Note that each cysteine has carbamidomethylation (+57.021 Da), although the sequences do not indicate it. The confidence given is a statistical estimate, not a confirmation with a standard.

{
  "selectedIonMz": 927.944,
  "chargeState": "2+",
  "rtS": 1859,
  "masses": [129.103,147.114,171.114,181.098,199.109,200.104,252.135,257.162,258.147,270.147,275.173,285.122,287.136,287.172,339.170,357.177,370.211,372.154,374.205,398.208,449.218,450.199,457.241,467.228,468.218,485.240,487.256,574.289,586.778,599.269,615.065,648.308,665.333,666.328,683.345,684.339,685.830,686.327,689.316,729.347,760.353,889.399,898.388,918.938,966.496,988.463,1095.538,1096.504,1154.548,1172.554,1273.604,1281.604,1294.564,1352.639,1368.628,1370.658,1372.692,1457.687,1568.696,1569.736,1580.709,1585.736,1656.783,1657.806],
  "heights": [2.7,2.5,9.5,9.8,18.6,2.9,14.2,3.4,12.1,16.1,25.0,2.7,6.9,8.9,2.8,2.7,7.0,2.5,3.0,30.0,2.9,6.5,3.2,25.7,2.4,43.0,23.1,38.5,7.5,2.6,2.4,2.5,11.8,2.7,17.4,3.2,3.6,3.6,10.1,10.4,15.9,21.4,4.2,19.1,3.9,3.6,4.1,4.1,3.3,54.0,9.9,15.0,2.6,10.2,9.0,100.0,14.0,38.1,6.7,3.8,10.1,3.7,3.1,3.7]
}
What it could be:
1. PTAQSPTPSVEADSPDQK (confidence 99%)
Modified residues: none; Share of listed intensity explained: 89%; Cleavages seen: 14 of 17; Taxon: Homo sapiens; Precursor neutral mass: 1853.873 Da; Order taken from the database: P1-T2, P8-S9, P15-D16
Fragment matches: y1-H2O at 129.103 | y1 at 147.114 | a2 at 171.114 | b2-H2O at 181.098 | b2 at 199.109 | int. AQ at 200.104 | b3-H2O at 252.135 | y2-H2O at 257.162 | y2-NH3 at 258.147 | b3 at 270.147 | y2 at 275.173 | int. AQS at 287.136 | a4 at 370.211 | b4 at 398.208 | a5 at 457.241 | b5-H2O at 467.228 | b5-NH3 at 468.218 | b5 at 485.240 | y4 at 487.256 | y5 at 574.289 | y11++ at 586.778 | int. PSVEAD at 599.269 | b7-H2O at 665.333 | b7 at 683.345 | y13++ at 685.830 | y13++ isotope at 686.327 | y6 at 689.316 | y14++ at 729.347 | y7 at 760.353 | y8 at 889.399 | precursor-H2O++ at 918.938 | b10 at 966.496 | y9 at 988.463 | b11 at 1095.538 | y11-H2O at 1154.548 | y11 at 1172.554 | y12 at 1273.604 | b13 at 1281.604 | y13-H2O at 1352.639 | b14 at 1368.628 | y13 at 1370.658 | y14 at 1457.687 | b16 at 1580.709 | y15 at 1585.736 | y16 at 1656.783

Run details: In terms of species, the sample is from Homo sapiens. Note that fragmentation was by HCD.